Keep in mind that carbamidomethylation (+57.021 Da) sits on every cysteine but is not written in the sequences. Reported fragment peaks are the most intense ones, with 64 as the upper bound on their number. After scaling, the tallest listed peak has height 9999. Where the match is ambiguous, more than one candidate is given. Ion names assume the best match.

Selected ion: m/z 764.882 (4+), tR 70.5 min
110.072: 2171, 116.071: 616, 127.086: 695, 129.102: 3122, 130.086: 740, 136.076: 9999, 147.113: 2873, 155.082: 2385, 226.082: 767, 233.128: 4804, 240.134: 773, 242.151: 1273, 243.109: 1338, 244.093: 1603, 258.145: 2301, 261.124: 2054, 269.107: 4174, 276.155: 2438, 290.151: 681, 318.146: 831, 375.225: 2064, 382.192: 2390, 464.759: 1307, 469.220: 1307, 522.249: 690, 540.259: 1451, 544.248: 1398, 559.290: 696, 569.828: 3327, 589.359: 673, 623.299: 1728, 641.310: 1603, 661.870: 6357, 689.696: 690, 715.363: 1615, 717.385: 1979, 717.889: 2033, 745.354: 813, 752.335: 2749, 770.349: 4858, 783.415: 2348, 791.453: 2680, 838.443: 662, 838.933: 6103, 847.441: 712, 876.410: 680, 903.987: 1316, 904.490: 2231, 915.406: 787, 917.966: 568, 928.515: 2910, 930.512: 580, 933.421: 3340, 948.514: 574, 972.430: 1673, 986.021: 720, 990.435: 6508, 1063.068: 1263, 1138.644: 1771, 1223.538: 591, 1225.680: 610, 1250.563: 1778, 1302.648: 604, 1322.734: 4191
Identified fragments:
ion	m/z
imm H	110.072
internal-GP-CO	127.086
y_1-H2O	129.102
y_1-NH3	130.086
imm Y	136.076
y_1	147.113
internal-GP	155.082
internal-NE-H2O	226.082
internal-PY-CO	233.128
internal-LQ	242.151
internal-QN	243.109
internal-NE	244.093
y_2-H2O	258.145
internal-PY	261.124
b_2	269.107
y_2	276.155
internal-YGP	318.146
y_3	375.225
b_3	382.192
y_8^2	464.759
b_4	469.220
b_5-H2O	522.249
b_5	540.259
b_10^2	544.248
y_10^2	569.828
y_5	589.359
b_6-H2O	623.299
b_6	641.310
y_12^2	661.870
y_18^3	689.696
y_13-H2O^2	717.385
y_13-NH3^2	717.889
internal-PYLQNE	745.354
b_7-H2O	752.335
b_7	770.349
y_14^2	783.415
y_7	791.453
y_15-H2O^2	838.443
y_15-NH3^2	838.933
y_15^2	847.441
y_16^2	903.987
y_16^2+i	904.490
b_8-H2O	915.406
y_8	928.515
b_8	933.421
b_9-H2O	972.430
b_9	990.435
y_10	1138.644
y_11	1225.680
b_11	1250.563
y_12	1322.734
Best hit: MHLSATEYGPYLQNEPSPLHTTTIVEK, probability 98%
Modified residues: none; Molecular formula: C136H210N34O44S; Monoisotopic mass: 3055.4961 Da; Explained intensity: 92%; Cleavages seen: 21 of 26; Protein's organism: Solanum lycopersicum; Precursor neutral mass: 3055.499 Da; Order not shown by the fragments: M1-H2, N14-E15, P18-L19, T23-I24

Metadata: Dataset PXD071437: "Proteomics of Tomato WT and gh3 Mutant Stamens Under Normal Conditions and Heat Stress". Sample origin: Solanum lycopersicum. Sample details: strain: Micro-Tom; material: stamens from 10 mm floral buds. Protease: trypsin. Which instrument? Q Exactive.